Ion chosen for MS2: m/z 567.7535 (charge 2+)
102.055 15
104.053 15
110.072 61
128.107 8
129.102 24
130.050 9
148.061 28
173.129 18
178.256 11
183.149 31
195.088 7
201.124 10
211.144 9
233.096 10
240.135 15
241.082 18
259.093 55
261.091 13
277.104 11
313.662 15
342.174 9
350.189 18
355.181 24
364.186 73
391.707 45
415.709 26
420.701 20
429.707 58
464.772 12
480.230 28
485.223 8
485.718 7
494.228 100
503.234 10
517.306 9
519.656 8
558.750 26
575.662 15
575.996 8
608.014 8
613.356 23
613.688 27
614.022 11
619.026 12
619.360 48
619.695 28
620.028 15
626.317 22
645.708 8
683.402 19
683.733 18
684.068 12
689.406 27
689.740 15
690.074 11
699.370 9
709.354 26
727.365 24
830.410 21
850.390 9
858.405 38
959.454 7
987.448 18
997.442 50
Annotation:
| m/z | ion |
|---|---|
| 148.06 | y1 +E |
| 277.10 | y2 +E |
| 997.44 | y8 |
| 195.09 | b2 +HG |
| 626.32 | b5 +RFQ |
| 313.66 | b5^2 |
| 727.37 | b6 +T |
| 364.19 | b6^2 |
| 858.41 | b7 +M |
| 429.71 | b7^2 |
| 987.45 | b8 +E |
| 494.23 | b8^2 |
| 130.05 | y1-H2O |
| 259.09 | y2-H2O |
| 709.35 | b6-H2O |
| 355.18 | b6-H2O^2 |
| 420.70 | b7-H2O^2 |
| 485.22 | b8-H2O^2 |
| 485.72 | b8-NH3^2 |
| 699.37 | a6 |
| 830.41 | a7 |
| 959.45 | a8 |
| 558.75 | precursor-H2O^2 |
| 233.10 | TM internal |
| 261.09 | ME internal |
| 102.06 | E immonium |
| 104.05 | M immonium |
| 110.07 | H immonium |
Call: HGRFQTMEE [0.99]
Mods: none
Monoisotopic mass: 1133.4924 Da
Precursor mass error: +0.0 ppm
Matched intensity: 55%
Source protein: Large ribosomal subunit protein uL3 (RPL3, P39023)
Position in protein: 376-384
Peptide ends: one end was not made by the enzyme

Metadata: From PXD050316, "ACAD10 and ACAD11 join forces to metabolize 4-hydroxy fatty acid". The sample originates from Homo sapiens. Conditions of this sample: material: cell lysate affinity pull-down; extract: anti-HA pull-down. Protease used: Glu-C. The peptide ions were fragmented by HCD; the mass spectrometer was Orbitrap Fusion Lumos.